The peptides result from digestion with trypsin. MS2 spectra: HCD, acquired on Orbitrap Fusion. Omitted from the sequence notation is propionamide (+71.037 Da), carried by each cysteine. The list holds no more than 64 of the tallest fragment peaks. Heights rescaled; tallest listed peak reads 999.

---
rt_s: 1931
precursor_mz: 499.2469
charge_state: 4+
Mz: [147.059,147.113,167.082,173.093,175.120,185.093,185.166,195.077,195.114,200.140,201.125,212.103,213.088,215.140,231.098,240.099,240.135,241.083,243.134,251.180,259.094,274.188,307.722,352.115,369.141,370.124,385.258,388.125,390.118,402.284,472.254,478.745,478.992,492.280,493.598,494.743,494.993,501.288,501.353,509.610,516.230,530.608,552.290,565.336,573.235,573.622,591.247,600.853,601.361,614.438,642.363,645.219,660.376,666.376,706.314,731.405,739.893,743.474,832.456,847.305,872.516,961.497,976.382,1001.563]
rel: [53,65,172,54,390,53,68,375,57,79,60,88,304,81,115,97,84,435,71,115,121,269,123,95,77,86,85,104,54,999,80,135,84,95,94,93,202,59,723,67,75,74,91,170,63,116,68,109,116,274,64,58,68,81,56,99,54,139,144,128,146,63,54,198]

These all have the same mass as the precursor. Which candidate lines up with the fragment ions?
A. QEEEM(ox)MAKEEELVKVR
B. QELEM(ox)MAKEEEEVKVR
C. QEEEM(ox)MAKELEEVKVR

The answer is A. Series b and y, matched ions: 16 for A, 5 for B and 13 for C.

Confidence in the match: very likely, 95%
Annotation:
175.120 → y1 +R
274.188 → y2 +V
402.284 → y3 +K
501.353 → y4 +V
251.180 → y4^2
614.438 → y5 +L
307.722 → y5^2
743.474 → y6 +E
872.516 → y7 +E
1001.563 → y8 +E
501.288 → y8^2
565.336 → y9^2 +K
600.853 → y10^2 +A
666.376 → y11^2 +M
739.893 → y12^2 +M(ox)
493.598 → y12^3
385.258 → y3-NH3
492.280 → y8-H2O^2
240.099 → b2-H2O
241.083 → b2-NH3
369.141 → b3-H2O
370.124 → b3-NH3
645.219 → b5-H2O
847.305 → b7-H2O
976.382 → b8-NH3
494.743 → precursor-H2O^4
494.993 → precursor-NH3^4
200.140 → AK internal
215.140 → EL-CO internal
231.098 → EE-CO internal
243.134 → EL internal
259.094 → EE internal
516.230 → KEEE internal